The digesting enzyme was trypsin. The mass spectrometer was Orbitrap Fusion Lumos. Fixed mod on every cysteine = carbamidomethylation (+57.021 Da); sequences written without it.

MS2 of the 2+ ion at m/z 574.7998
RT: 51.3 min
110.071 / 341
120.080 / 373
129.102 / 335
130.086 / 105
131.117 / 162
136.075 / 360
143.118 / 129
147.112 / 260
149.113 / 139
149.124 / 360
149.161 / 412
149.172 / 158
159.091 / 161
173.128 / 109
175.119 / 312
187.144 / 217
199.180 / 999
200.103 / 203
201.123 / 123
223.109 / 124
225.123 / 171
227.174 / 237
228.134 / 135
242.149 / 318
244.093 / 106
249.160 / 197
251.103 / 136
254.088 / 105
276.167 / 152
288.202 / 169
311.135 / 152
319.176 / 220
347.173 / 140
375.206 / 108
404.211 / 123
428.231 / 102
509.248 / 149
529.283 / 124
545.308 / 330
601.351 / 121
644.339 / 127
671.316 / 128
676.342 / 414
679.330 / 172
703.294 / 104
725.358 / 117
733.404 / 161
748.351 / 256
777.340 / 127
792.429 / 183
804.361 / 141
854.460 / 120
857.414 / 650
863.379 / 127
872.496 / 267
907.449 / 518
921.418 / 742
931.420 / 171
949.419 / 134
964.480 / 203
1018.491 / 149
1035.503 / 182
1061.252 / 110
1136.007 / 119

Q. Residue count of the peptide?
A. Residue count: 9.

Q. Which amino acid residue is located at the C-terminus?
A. K, that is, lysine.

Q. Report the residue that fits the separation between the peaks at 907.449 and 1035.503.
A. Spacing 128.054 -> glutamine (Q), residue mass 128.059.

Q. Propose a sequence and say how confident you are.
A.
1. LQDLFQQEK 99%

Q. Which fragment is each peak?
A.
Imm-F: 120.08
y1-H2O: 129.10
y1-NH3: 130.09
y1: 147.11
b2-NH3: 225.12
b2: 242.15
y3: 404.21
y8-H2O^2: 509.25
y5: 679.33
y6: 792.43
y7: 907.45
y8-NH3: 1018.49
y8: 1035.50

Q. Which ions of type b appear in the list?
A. b2.